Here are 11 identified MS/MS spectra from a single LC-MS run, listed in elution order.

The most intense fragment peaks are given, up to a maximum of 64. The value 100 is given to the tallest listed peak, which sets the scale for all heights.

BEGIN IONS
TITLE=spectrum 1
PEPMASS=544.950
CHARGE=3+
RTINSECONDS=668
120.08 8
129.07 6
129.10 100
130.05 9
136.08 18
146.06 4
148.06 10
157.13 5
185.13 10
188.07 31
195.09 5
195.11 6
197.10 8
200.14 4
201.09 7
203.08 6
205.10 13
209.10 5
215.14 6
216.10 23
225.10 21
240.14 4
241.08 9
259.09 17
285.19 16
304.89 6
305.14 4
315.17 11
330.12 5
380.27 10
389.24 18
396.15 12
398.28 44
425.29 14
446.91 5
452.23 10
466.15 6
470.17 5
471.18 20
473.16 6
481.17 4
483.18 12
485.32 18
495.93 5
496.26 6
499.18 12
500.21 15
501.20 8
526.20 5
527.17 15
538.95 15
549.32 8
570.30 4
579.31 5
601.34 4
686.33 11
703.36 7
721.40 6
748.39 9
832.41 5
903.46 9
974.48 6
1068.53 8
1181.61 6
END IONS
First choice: HSQVIYTRATKAEE (90%)
Fragment assignments:
m/z 225.10: b2+
m/z 136.08: Y immonium
m/z 259.09: y2-H2O+
m/z 538.95: prec-H2O+++
m/z 148.06: y1+
m/z 452.23: b4+
m/z 748.39: y13++
m/z 130.05: y1-H2O+
m/z 1068.53: y9+
m/z 197.10: a2+
m/z 1181.61: y10+
m/z 579.31: b10++
m/z 330.12: y3-H2O+
m/z 570.30: b10-H2O++

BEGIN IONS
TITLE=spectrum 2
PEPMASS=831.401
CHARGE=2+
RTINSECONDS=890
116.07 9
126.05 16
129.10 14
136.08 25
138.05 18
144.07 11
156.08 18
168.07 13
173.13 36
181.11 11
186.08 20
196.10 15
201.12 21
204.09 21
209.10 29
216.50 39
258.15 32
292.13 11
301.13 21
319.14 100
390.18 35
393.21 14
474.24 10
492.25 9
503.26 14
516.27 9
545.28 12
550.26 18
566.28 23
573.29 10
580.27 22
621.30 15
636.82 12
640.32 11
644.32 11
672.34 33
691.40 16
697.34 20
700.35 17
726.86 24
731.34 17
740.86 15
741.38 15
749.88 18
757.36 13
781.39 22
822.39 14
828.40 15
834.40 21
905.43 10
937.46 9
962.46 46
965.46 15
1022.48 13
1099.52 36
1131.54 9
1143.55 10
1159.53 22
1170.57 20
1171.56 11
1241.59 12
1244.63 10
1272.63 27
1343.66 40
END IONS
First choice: SLGYAAHGAHGHLAHY (99%)
Fragment assignments:
m/z 319.14: y2+
m/z 962.46: y9+
m/z 1343.66: b14+
m/z 173.13: a2+
m/z 1099.52: y10+
m/z 390.18: y3+
m/z 672.34: b14++
m/z 258.15: b3+
m/z 209.10: int(AH)
m/z 1272.63: b13+
m/z 136.08: Y immonium
m/z 580.27: b12++
m/z 1159.53: b12+
m/z 834.40: y7+
m/z 301.13: y2-H2O+
m/z 201.12: b2+
m/z 697.34: y6+
m/z 1170.57: y11+
m/z 550.26: y10++
m/z 700.35: b7+
m/z 731.34: y14++
m/z 621.30: y12++
m/z 740.86: b15++
m/z 828.40: b9+
m/z 965.46: b10+
m/z 503.26: y4+
m/z 822.39: prec-H2O++
m/z 757.36: b8+
m/z 1022.48: b11+
m/z 1241.59: y12+
m/z 545.28: b6-H2O+
m/z 636.82: b13++
m/z 181.11: int(AH-CO)
m/z 640.32: y5+
m/z 292.13: int(GYA)
m/z 1244.63: a13+
m/z 474.24: b5-H2O+
m/z 905.43: y8+
m/z 492.25: b5+

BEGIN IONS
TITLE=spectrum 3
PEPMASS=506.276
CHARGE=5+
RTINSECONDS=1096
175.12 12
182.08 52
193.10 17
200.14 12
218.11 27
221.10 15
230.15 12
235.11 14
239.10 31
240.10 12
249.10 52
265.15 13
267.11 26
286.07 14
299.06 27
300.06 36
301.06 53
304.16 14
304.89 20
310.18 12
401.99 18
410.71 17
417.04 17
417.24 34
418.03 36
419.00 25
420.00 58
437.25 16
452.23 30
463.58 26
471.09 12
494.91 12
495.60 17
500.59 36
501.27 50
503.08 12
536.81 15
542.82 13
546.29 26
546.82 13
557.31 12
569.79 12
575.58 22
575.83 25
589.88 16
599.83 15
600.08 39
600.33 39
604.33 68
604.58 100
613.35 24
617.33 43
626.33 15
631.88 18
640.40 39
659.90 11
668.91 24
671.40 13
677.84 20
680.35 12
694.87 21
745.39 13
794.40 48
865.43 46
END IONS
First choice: (+42.01)-ADDEKKRLEEAKKAKQAEIER (90%)
Fragment assignments:
m/z 617.33: y5+
m/z 417.24: y3+
m/z 546.29: y4+
m/z 437.25: y7++
m/z 536.81: y9++
m/z 304.16: y2+
m/z 745.39: y6+
m/z 175.12: y1+

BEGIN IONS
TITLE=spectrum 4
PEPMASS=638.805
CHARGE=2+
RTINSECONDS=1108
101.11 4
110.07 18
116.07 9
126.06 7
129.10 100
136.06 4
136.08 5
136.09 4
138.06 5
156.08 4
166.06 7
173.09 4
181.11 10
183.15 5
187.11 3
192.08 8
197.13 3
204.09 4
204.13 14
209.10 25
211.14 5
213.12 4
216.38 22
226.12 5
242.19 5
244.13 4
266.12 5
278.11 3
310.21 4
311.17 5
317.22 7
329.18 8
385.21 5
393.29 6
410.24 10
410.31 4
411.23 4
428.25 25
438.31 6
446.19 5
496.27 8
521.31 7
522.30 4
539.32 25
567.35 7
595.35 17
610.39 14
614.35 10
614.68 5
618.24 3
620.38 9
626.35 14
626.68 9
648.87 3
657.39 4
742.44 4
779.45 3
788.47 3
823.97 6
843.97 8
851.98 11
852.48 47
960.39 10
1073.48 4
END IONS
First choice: KDSDGDGIGDLKG (90%)
Fragment assignments:
m/z 204.13: y2+
m/z 960.39: b10+
m/z 317.22: y3+
m/z 226.12: b2-H2O+
m/z 446.19: b4+
m/z 101.11: a1+
m/z 1073.48: b11+
m/z 244.13: b2+
m/z 187.11: y2-NH3+
m/z 618.24: b6+

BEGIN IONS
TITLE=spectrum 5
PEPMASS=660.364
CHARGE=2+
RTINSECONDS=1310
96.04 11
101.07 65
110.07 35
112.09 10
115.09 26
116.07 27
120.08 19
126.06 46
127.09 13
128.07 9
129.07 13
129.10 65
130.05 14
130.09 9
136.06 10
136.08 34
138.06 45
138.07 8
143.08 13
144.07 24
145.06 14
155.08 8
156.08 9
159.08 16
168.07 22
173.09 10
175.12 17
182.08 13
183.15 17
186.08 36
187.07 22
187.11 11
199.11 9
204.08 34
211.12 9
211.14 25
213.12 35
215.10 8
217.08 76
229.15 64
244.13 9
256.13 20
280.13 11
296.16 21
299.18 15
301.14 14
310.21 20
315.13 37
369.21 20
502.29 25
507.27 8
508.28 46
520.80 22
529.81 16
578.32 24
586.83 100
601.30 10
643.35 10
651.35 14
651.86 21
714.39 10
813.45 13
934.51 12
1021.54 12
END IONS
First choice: AARSSQIVARNF (90%)
Fragment assignments:
m/z 101.07: Q immonium
m/z 115.09: a2+
m/z 520.80: b10++
m/z 651.86: prec-NH3++
m/z 120.08: F immonium
m/z 299.18: b3+
m/z 651.35: prec-H2O++
m/z 813.45: b8+
m/z 143.08: b2+
m/z 1021.54: y9+
m/z 934.51: y8+
m/z 280.13: y2+
m/z 112.09: R-NH3 immonium
m/z 601.30: b6+
m/z 714.39: b7+
m/z 507.27: y4+

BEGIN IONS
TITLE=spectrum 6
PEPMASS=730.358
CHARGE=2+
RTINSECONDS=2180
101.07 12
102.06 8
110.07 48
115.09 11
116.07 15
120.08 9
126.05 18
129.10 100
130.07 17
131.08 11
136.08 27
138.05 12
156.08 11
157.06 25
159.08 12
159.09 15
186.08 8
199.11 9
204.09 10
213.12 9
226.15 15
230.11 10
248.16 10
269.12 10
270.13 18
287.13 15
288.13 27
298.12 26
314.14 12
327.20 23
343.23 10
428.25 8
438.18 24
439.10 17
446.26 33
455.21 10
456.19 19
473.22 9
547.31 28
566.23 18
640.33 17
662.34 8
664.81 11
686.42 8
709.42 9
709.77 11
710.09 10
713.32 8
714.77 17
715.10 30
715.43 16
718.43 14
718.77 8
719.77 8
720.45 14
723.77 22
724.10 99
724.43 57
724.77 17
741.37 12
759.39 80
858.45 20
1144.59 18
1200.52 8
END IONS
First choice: EWGTQVPDTPTKT (99%)
Fragment assignments:
m/z 759.39: y7+
m/z 446.26: y4+
m/z 547.31: y5+
m/z 288.13: a2+
m/z 298.12: b2-H2O+
m/z 327.20: int(PTK)
m/z 456.19: b4-H2O+
m/z 1144.59: y11+
m/z 640.33: int(PDTPTK)
m/z 287.13: int(GTQ)
m/z 159.09: W immonium
m/z 101.07: Q immonium
m/z 314.14: int(PDT)
m/z 741.37: y7-H2O+
m/z 269.12: int(GTQ-H2O)
m/z 248.16: y2+
m/z 473.22: int(WGTQ)
m/z 428.25: y4-H2O+
m/z 662.34: y6+
m/z 102.06: a1+

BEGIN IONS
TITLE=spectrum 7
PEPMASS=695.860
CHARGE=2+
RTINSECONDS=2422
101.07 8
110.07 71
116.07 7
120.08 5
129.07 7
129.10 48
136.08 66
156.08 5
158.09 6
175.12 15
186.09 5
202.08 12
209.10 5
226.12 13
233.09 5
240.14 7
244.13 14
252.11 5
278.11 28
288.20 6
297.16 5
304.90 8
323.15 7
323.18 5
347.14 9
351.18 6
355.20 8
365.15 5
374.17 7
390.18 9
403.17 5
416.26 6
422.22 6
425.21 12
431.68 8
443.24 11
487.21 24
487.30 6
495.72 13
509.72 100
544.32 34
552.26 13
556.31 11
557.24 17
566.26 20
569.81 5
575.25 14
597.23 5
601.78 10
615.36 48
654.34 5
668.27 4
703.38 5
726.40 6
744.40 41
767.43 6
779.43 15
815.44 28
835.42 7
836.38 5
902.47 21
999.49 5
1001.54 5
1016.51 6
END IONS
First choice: GADKALFIANHAY (90%)
Fragment assignments:
m/z 110.07: H immonium
m/z 136.08: Y immonium
m/z 425.21: b5-H2O+
m/z 556.31: b6+
m/z 390.18: y3+
m/z 101.07: a2+
m/z 835.42: y7+
m/z 129.07: b2+
m/z 323.15: int(ANH)
m/z 120.08: F immonium
m/z 1001.54: b10+
m/z 703.38: b7+
m/z 569.81: b11++

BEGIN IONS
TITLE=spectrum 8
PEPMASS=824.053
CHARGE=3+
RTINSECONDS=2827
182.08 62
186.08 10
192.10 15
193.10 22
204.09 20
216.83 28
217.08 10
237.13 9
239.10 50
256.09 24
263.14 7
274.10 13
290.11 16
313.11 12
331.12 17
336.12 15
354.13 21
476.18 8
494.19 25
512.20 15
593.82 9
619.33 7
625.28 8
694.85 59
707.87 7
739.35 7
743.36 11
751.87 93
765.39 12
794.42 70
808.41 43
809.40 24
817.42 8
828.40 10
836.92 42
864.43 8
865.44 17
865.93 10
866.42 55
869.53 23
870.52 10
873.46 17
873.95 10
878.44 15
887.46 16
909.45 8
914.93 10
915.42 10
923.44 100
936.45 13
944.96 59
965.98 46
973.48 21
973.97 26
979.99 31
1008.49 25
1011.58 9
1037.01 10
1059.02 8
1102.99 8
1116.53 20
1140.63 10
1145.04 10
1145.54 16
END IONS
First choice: IDDPRAAQITRYESDNIGTDGY (90%)
Fragment assignments:
m/z 923.44: b16++
m/z 182.08: y1+
m/z 866.42: b15++
m/z 239.10: y2+
m/z 979.99: b17++
m/z 494.19: y5-H2O+
m/z 1008.49: b18++
m/z 256.09: int(GTD-H2O)
m/z 354.13: y3+
m/z 1116.53: b20++
m/z 331.12: int(GTDG)
m/z 1145.54: b21++ isotope
m/z 336.12: y3-H2O+
m/z 512.20: y5+
m/z 274.10: int(GTD)
m/z 765.39: b13++
m/z 1145.04: b21++
m/z 914.93: b16-NH3++
m/z 1059.02: b19++
m/z 625.28: y6+
m/z 619.33: b11++

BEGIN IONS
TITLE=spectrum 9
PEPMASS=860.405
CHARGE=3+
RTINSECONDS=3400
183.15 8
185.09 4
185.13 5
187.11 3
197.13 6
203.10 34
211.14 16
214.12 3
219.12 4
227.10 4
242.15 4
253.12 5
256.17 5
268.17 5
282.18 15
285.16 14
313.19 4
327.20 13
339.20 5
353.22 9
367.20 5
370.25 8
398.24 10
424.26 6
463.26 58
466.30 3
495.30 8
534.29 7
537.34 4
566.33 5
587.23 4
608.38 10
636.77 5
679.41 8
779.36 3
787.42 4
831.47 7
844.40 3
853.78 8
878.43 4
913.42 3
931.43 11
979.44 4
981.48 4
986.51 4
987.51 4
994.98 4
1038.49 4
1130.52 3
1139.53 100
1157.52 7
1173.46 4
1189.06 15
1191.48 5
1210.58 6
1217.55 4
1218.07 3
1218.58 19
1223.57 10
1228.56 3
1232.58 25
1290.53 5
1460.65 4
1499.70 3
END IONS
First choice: (-17.03)-QRPTQYSSPEAAAEVRSFSSDVSP (90%)
Fragment assignments:
m/z 1139.53: b21++
m/z 203.10: y2+
m/z 1232.58: b23++
m/z 1189.06: b22++
m/z 931.43: b8+
m/z 1223.57: b23-H2O++
m/z 1157.52: b10+
m/z 185.09: y2-H2O+
m/z 981.48: y9+
m/z 994.98: b18++
m/z 1038.49: b19++
m/z 1499.70: b14+
m/z 913.42: b8-H2O+
m/z 214.12: int(AAA)
m/z 844.40: b7+
m/z 1130.52: b21-H2O++
m/z 1228.56: b11+

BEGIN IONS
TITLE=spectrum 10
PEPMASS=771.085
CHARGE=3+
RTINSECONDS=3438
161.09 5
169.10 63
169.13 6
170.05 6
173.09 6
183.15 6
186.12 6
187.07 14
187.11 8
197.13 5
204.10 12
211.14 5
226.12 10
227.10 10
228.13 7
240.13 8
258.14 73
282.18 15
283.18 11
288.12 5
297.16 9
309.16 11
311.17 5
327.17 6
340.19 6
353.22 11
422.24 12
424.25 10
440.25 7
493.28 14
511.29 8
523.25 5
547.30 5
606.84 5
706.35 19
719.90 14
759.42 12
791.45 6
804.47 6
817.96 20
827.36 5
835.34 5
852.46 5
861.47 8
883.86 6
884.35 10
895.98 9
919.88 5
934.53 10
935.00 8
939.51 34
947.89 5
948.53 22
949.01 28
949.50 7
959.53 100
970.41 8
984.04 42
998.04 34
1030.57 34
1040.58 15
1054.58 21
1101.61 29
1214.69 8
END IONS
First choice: ARSVTPFPVTRPEPVSSSVLNA (90%)
Fragment assignments:
m/z 998.04: b19++
m/z 939.51: b18-H2O++
m/z 1054.58: b20++
m/z 817.96: b15++
m/z 187.07: y2-NH3+
m/z 719.90: b13++
m/z 759.42: b7+
m/z 204.10: y2+
m/z 895.98: b17-H2O++
m/z 861.47: b16++
m/z 949.50: y18++
m/z 606.84: b11++
m/z 852.46: b16-H2O++

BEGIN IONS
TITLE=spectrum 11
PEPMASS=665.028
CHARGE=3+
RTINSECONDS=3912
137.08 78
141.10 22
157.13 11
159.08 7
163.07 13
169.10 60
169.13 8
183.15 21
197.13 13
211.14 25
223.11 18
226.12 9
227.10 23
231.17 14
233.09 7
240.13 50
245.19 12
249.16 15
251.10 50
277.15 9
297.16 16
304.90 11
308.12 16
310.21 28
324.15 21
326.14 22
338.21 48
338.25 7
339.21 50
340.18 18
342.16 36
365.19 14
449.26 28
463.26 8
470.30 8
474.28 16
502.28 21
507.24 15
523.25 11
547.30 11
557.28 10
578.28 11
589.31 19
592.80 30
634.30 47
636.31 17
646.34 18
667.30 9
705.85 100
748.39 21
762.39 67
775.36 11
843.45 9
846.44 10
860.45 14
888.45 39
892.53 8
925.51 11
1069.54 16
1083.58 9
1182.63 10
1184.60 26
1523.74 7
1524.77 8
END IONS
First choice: GFHPAGAHLPQAPEIPAAIV (90%)
Fragment assignments:
m/z 705.85: b14++
m/z 762.39: b15++
m/z 240.13: int(PAA)
m/z 888.45: b9+
m/z 342.16: b3+
m/z 592.80: b12++
m/z 1184.60: b12+
m/z 324.15: b3-H2O+
m/z 340.18: int(PEI)
m/z 297.16: int(PQA)
m/z 231.17: y2+
m/z 860.45: a9+
m/z 547.30: int(PAGAHL)
m/z 775.36: b8+
m/z 523.25: int(PQAPE)
m/z 557.28: b11++
m/z 846.44: b17++
m/z 226.12: int(PAG)
m/z 470.30: y5+

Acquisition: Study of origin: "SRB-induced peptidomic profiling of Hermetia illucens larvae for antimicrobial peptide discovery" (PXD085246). The sample comes from Hermetia illucens. Whole larvae collected 24 h after injection were ground in liquid nitrogen and lysed in 8 M urea with protease inhibitor, sonicated and centrifuged; peptides were collected by ultrafiltration and analysed by EASY-nLC 1200 nanoLC-MS/MS on a Q Exactive HF-X. Experimental condition: material: whole larvae; time: fifth-instar larvae, 24 h after challenge; treatment: untreated control; extract: 8 M urea lysate, ultrafiltration filtrate (peptides). No protease step here; the peptides were measured undigested. Instrument: Q Exactive HF-X; fragmentation: HCD.